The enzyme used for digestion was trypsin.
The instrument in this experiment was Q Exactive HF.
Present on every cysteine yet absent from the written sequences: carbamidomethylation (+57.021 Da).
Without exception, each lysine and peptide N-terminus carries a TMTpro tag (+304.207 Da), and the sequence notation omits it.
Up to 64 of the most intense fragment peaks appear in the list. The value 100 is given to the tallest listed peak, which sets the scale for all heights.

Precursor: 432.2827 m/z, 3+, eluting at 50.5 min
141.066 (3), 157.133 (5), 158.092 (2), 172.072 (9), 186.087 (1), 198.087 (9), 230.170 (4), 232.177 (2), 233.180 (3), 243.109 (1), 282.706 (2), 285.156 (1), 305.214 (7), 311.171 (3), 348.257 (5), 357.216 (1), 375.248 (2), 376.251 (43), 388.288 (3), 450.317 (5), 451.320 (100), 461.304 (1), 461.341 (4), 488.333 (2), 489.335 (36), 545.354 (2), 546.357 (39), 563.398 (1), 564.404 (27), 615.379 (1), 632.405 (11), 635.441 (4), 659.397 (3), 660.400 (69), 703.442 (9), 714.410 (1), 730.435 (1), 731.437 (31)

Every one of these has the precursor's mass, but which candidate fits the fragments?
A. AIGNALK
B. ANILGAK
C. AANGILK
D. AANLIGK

AIGNALK, choice A.

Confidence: confident, 99%
Peak assignments: {"internal-NA-CO": 158.092, "internal-GN": 172.072, "internal-NA": 186.087, "internal-GNA": 243.109, "y2++": 282.706, "internal-IGN": 285.156, "cleaved tag": 305.214, "a1": 348.257, "y4++": 375.248, "b1": 376.251, "y1": 451.320, "a2": 461.341, "b2": 489.335, "b3": 546.357, "y2": 564.404, "a4": 632.405, "y3": 635.441, "b4": 660.400, "a5": 703.442, "b5-NH3": 714.410, "b5": 731.437}